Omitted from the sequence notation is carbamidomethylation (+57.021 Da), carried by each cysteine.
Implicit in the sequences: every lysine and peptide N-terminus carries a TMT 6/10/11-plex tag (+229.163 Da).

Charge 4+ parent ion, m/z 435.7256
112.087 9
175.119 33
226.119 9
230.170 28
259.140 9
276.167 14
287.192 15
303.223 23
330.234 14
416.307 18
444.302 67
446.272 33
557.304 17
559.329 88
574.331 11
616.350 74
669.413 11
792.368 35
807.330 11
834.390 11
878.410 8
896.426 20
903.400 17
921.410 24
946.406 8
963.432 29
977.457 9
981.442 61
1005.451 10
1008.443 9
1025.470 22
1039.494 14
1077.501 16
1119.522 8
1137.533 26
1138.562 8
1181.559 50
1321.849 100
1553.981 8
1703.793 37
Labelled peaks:
- 112.09: immonium R-NH3
- 175.12: y(1)
- 230.17: cleaved tag
- 259.14: y(2)-NH3
- 276.17: y(2)
- 303.22: a(1)
- 416.31: a(2)
- 444.30: b(2)
- 446.27: y(4)
- 557.30: y(5)-NH3
- 559.33: b(3)
- 574.33: y(5)
- 616.35: b(4)
- 921.41: b(7)-H2O
- 1008.44: y(9)-NH3
- 1025.47: y(9)
- 1181.56: y(11)
Rank 1: TLDGVEGQVQGITR with a calcium ion in place of two protons (+37.947 Da) (unlocalised)
Reliability: 0.90

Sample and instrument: Biological source: Staphylococcus aureus. Conditions of this sample: tmt mix: ticagrelor doses and temperatures (2D thermal proteome profiling). The peptides come from proteins digested with trypsin. Recorded on Q Exactive.